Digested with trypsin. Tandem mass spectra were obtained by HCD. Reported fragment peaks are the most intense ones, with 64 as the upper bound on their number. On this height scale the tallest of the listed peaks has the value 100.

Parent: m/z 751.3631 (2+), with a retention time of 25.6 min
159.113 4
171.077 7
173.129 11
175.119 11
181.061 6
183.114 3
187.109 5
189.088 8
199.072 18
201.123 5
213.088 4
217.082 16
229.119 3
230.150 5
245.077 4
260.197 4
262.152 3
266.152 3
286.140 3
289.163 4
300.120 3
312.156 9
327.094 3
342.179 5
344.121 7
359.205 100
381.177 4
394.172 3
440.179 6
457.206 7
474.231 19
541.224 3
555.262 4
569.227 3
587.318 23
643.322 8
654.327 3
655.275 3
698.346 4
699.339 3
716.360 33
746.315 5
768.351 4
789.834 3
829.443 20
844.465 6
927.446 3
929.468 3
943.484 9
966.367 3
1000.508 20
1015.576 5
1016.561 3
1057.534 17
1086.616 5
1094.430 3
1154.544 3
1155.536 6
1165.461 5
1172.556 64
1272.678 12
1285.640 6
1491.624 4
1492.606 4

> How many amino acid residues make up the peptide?
It contains 14 residues.

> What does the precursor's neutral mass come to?
The neutral mass is 1500.712 Da, from (m/z − 1.00728) × 2.

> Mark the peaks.
175.119 [y1+ +R]; 262.152 [y2+ +S]; 359.205 [y3+ +P]; 474.231 [y4+ +D]; 587.318 [y5+ +L]; 716.360 [y6+ +E]; 829.443 [y7+ +L]; 943.484 [y8+ +N]; 1000.508 [y9+ +G]; 1057.534 [y10+ +G]; 1172.556 [y11+ +D]; 1285.640 [y12+ +L]; 643.322 [y12++]; 217.082 [b2+ +ES]; 342.179 [y3-NH3+]; 457.206 [y4-NH3+]; 698.346 [y6-H2O+]; 699.339 [y6-NH3+]; 1154.544 [y11-H2O+]; 1155.536 [y11-NH3+]; 199.072 [b2-H2O+]; 312.156 [b3-H2O+]; 541.224 [b6-H2O+]; 655.275 [b7-H2O+]; 768.351 [b8-H2O+]; 189.088 [a2+]; 173.129 [int(SL-CO)]; 183.114 [int(SL-H2O)]; 201.123 [int(SL)]; 213.088 [int(DP)]; 229.119 [int(LD)]; 286.140 [int(LDG)]; 300.120 [int(DPS)]; 344.121 [int(DGGN)]

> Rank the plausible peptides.
ESLDGGNLELDPSR
Confidence in the match: confident
Probable co-eluting peptide: TKGEAGTGNIIEAIK, 2+, precursor 751.42. Ions: 230.150 [b2+]; 260.197 [y2+]; 929.468 [b10+]; 1015.576 [y10+]; 1086.616 [y11+]; 1272.678 [y13+]